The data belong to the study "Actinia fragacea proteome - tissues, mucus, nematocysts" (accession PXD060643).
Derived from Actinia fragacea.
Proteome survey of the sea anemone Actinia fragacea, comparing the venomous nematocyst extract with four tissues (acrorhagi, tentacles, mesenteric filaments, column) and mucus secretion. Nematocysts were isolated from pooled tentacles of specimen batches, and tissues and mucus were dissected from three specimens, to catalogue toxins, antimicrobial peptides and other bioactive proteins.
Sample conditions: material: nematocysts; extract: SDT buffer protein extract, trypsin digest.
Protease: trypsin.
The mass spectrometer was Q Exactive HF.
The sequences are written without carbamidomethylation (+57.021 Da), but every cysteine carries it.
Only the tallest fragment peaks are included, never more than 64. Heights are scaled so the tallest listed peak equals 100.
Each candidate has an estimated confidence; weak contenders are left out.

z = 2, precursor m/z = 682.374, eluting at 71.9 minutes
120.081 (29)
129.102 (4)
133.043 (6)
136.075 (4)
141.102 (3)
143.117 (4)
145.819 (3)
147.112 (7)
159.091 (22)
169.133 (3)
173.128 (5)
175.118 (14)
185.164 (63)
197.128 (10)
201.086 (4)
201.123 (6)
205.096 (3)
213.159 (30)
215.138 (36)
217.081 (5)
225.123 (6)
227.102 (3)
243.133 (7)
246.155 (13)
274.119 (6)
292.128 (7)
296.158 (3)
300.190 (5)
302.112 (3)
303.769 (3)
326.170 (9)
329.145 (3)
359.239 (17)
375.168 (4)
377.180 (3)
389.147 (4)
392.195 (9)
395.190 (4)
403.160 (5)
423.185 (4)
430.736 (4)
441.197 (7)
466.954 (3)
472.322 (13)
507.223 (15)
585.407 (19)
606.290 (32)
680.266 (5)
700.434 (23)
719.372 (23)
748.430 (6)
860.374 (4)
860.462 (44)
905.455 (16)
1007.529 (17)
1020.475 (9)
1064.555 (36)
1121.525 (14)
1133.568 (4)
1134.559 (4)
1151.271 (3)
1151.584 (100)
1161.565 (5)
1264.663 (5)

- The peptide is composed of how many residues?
  The peptide has 12 residues.

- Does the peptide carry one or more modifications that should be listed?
  No.

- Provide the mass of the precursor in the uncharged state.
  Neutral mass = 2 × (m/z − 1.00728) = 1362.733 Da.

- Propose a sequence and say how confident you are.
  {"VLSGFCDLILAR": "99%"}

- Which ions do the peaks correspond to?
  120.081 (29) Imm-F
129.102 (4) none
133.043 (6) Imm-C(cam)
136.075 (4) none
141.102 (3) none
143.117 (4) none
145.819 (3) none
147.112 (7) none
159.091 (22) none
169.133 (3) none
173.128 (5) int LS-CO
175.118 (14) y1
185.164 (63) a2
197.128 (10) none
201.086 (4) none
201.123 (6) int LS
205.096 (3) int GF
213.159 (30) b2
215.138 (36) none
217.081 (5) none
225.123 (6) none
227.102 (3) none
243.133 (7) none
246.155 (13) y2
274.119 (6) int SGF-H2O
292.128 (7) int SGF
296.158 (3) none
300.190 (5) b3
302.112 (3) none
303.769 (3) none
326.170 (9) none
329.145 (3) none
359.239 (17) y3
375.168 (4) none
377.180 (3) none
389.147 (4) int CDL
392.195 (9) none
395.190 (4) none
403.160 (5) none
423.185 (4) none
430.736 (4) y7²⁺
441.197 (7) none
466.954 (3) none
472.322 (13) y4
507.223 (15) none
585.407 (19) y5
606.290 (32) none
680.266 (5) none
700.434 (23) y6
719.372 (23) none
748.430 (6) none
860.374 (4) none
860.462 (44) y7
905.455 (16) none
1007.529 (17) y8
1020.475 (9) none
1064.555 (36) y9
1121.525 (14) none
1133.568 (4) y10-H2O
1134.559 (4) y10-NH3
1151.271 (3) none
1151.584 (100) y10
1161.565 (5) none
1264.663 (5) y11
Probably mixed in: ELTDWIVDNMK [z=2] - y1 147.112, b2 243.133, y3 392.195, y4 507.223, y5 606.290, y6 719.372, y7 905.455, y8 1020.475, y9 1121.525